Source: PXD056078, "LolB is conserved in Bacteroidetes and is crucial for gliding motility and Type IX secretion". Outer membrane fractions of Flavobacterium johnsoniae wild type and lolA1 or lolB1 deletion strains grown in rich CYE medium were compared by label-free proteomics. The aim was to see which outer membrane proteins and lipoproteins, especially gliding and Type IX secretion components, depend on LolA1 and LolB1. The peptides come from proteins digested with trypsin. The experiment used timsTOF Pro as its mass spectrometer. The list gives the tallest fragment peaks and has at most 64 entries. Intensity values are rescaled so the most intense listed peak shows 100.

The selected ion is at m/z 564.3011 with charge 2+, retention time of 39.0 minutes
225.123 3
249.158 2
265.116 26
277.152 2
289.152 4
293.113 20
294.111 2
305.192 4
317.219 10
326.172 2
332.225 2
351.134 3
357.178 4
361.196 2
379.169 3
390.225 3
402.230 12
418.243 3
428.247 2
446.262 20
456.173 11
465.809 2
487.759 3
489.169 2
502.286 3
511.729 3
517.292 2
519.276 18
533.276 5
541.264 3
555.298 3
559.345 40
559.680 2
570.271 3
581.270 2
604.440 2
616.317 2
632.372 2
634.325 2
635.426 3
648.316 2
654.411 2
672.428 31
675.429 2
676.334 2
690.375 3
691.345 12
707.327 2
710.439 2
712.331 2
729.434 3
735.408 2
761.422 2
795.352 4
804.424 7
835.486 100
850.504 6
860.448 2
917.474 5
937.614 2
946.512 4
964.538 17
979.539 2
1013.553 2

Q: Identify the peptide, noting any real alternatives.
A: YEYIIELGK
Chance of being right: 99%

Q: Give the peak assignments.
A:
249.158 internal YI-CO
265.116 a_2
277.152 internal YI
293.113 b_2
317.219 y_3
418.243 y_7++
428.247 y_4-H2O
446.262 y_4
456.173 b_3
555.298 prec-H2O++
559.345 y_5
654.411 y_6-H2O
672.428 y_6
835.486 y_7
946.512 y_8-H2O
964.538 y_8

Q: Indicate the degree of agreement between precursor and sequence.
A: Against the calculated m/z of 564.3028, the error is -3.0 ppm.

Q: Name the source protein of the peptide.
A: Cysteine desulfuration protein SufE (SAMN05444388_101766, A0A1M5H9Z7), residues 24 to 32 (shared; other genes: 1).

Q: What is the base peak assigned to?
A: Ion: y_7. m/z: 835.486. Corresponds to the last 7 residues (YIIELGK), charge 1+.